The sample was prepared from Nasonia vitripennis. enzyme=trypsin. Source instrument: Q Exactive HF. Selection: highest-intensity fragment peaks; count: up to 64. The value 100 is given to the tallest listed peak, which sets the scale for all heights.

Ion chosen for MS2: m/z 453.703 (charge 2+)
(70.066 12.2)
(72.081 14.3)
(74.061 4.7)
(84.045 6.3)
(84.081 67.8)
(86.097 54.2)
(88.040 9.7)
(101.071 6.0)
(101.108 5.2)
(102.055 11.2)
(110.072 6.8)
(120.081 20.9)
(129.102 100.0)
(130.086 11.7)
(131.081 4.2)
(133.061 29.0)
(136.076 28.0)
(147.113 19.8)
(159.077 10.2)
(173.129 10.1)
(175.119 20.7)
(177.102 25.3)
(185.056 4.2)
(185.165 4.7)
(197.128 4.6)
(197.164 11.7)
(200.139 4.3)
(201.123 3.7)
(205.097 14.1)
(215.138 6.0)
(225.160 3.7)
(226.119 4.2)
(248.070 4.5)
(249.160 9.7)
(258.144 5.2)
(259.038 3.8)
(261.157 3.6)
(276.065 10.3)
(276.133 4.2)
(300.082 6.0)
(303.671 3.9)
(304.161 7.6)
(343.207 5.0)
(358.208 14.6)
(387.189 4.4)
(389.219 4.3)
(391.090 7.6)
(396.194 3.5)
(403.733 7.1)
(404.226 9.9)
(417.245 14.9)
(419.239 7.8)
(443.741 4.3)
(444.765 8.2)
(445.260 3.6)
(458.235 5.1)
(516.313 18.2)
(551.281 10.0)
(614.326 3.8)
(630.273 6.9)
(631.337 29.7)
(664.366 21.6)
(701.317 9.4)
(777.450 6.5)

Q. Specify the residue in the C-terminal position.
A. Arginine (R)

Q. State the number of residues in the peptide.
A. Number of residues: 7.

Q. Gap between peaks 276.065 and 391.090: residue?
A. The gap equals 115.025 and corresponds to aspartate (D), which has a residue mass of 115.027.

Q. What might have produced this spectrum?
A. DC[+57.0215]DVIER
Conf.: confident
Alternatives: none

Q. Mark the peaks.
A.
* 86.097 = immonium L/I
* 631.337 = y5
* 175.119 = y1
* 516.313 = y4
* 417.245 = y3
* 72.081 = immonium V
* 102.055 = immonium E
* 276.065 = b2
* 88.040 = a1
* 304.161 = y2
* 391.090 = b3
* 84.045 = immonium E-H2O
* 248.070 = a2
* 396.194 = y6 2+

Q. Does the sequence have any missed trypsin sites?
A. Zero missed sites.

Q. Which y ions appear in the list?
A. y1, y2, y3, y4, y5 and y6.

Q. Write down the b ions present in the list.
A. b2 and b3.